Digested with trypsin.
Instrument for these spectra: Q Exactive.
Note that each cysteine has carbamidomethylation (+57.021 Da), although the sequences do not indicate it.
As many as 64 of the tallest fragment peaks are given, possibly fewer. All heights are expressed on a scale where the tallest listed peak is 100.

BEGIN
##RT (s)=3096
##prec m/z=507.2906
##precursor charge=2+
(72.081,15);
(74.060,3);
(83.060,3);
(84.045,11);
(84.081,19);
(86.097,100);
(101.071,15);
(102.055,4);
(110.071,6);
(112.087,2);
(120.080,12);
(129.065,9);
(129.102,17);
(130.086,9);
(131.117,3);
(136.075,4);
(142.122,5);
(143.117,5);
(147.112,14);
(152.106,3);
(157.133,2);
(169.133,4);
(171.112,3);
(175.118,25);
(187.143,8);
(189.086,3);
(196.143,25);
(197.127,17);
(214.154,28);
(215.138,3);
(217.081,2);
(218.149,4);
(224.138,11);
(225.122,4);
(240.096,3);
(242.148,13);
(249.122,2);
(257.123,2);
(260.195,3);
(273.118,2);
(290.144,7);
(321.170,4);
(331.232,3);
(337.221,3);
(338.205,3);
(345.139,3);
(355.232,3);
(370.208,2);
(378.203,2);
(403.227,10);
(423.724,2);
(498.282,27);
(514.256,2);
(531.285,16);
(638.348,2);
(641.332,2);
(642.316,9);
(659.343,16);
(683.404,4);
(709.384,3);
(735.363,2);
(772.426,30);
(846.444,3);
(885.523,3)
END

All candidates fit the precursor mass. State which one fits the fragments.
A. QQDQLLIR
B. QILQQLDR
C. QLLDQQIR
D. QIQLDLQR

QILQQLDR (B).

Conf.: 0.99
Fragment annotation: 84.05: immonium Q-NH3; 86.10: immonium L/I; 101.07: a1; 112.09: immonium R-NH3; 175.12: y1; 214.15: a2; 224.14: b2-H2O; 225.12: b2-NH3; 242.15: b2; 257.12: internal QQ; 273.12: y2-NH3; 290.14: y2; 321.17: y5-H2O++; 337.22: b3-H2O; 338.21: b3-NH3; 355.23: b3; 370.21: internal LQQ; 378.20: y6-NH3++; 403.23: y3; 498.28: precursor-H2O++; 514.26: y4-NH3; 531.29: y4; 641.33: y5-H2O; 642.32: y5-NH3; 659.34: y5; 772.43: y6